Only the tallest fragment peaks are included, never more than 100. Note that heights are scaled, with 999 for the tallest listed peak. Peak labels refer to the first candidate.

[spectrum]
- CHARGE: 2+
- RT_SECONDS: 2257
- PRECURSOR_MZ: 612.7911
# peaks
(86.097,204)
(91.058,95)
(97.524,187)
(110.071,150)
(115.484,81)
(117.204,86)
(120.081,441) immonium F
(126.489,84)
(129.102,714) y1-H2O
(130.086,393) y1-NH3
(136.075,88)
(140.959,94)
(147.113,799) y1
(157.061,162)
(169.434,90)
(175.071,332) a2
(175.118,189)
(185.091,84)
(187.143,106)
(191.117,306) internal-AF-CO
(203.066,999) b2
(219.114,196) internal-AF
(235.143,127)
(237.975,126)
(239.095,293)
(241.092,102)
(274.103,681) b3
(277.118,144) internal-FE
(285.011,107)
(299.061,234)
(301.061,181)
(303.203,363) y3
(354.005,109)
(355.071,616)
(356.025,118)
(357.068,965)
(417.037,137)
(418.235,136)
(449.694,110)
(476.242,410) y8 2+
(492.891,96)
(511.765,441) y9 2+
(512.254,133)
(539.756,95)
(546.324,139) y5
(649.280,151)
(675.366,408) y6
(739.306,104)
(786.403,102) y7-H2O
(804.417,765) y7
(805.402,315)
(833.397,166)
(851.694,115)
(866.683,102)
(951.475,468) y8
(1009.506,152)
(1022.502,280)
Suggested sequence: SDAFEEKDGVK
Certainty: 0.99
Modified residues: none; Chemical formula: C52H81N13O21; Theoretical neutral mass: 1223.5670 Da; Mass error: +0.5 ppm; Intensity explained: 54%; Cleavages seen: 7 of 10; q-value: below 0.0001

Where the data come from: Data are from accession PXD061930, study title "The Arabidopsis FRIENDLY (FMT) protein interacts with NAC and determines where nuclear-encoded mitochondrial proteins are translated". The sample material stems from Arabidopsis thaliana. Sample details: material: seedlings; time: 8 days growth, 6 h biotin labelling; medium: liquid medium; extract: streptavidin-purified biotinylated proteins, on-bead trypsin digest. Enzymatic digestion was performed using trypsin. The experiment used Q Exactive Plus as its mass spectrometer.